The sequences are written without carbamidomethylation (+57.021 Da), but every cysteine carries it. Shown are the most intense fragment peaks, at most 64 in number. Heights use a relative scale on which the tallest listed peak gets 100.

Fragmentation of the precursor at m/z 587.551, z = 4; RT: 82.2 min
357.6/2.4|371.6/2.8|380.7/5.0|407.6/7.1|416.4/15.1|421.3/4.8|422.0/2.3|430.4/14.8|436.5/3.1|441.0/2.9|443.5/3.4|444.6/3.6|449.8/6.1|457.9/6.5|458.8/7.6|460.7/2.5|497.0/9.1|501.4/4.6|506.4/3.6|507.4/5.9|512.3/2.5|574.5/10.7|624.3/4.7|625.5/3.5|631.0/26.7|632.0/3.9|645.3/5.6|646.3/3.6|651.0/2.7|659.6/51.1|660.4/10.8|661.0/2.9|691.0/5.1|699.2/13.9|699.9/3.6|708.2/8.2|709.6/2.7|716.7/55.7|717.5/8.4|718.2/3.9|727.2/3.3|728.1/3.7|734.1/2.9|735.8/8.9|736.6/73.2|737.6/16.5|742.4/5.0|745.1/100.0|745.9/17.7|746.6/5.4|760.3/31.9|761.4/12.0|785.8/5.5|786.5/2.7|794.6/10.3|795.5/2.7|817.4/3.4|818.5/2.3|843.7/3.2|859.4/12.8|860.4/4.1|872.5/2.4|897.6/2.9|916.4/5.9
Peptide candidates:
#1 TTHAYADVGNGISEHGLLNHLK, near certain
PTMs: none; Formula: C102H159N31O33; Theoretical neutral mass: 2346.1717 Da; Intensity explained: 53%; Bonds covered: 8 of 21; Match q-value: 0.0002; Taxon: Bdellovibrio bacteriovorus; Precursor neutral mass: 2346.175 Da; Order taken from the database: T1-A6, I12-H15, L17-K22
Annotated peaks:
- 430.4: b8++
- 574.5: y10++ or b5
- 631.0: y11++
- 645.3: b6
- 659.6: y12++
- 716.7: y13++
- 737.6: y6
- 742.4: b7-H2O
- 745.1: y14++
- 760.3: b7
- 761.4: b7 isotope
- 794.6: y7
- 795.5: y7 isotope
- 859.4: b8
- 860.4: b8 isotope

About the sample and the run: The digestion used trypsin. Acquired with CID fragmentation. Fragment masses are of low resolution, good to about 0.5 m/z.